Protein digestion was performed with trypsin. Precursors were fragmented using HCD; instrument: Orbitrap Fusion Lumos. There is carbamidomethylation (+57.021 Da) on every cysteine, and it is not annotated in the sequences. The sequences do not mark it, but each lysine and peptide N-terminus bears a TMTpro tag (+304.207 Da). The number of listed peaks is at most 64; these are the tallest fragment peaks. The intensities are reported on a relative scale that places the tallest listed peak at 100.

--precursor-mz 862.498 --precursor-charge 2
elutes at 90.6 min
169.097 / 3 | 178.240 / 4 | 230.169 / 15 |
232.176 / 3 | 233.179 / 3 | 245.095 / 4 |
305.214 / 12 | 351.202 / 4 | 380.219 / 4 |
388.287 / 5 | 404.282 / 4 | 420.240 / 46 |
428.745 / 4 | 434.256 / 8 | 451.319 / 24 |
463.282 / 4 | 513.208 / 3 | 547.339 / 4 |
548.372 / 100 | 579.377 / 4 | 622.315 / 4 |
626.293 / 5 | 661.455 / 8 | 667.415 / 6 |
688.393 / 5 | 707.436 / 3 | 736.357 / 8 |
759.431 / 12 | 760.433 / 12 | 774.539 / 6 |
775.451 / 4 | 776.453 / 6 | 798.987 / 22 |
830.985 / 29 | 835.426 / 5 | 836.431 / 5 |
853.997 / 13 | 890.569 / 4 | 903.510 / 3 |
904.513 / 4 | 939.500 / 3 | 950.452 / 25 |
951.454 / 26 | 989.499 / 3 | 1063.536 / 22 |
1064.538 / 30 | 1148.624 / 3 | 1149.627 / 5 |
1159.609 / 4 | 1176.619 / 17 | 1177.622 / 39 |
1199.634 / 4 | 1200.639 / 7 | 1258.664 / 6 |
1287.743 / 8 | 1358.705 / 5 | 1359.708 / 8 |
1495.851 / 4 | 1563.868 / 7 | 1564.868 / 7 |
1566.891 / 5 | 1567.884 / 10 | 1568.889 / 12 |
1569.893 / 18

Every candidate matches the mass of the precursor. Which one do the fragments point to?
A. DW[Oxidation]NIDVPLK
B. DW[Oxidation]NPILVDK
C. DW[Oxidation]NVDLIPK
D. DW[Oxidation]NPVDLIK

C = DW[Oxidation]NVDLIPK. Matched fragment ions of the b and y series: 6 for A, 4 for B, 11 for C and 4 for D.

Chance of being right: 0.90
Ion assignments: y1 (451.32), y2 (548.37), y3 (661.46), y4 (774.54), b1 (420.24), b2 (622.32), b3 (736.36), b4 (835.43), b5 (950.45), b6 (1063.54), b7 (1176.62), a7 (1148.62), tag ion (305.21), b4 isotope (836.43), b5 isotope (951.45)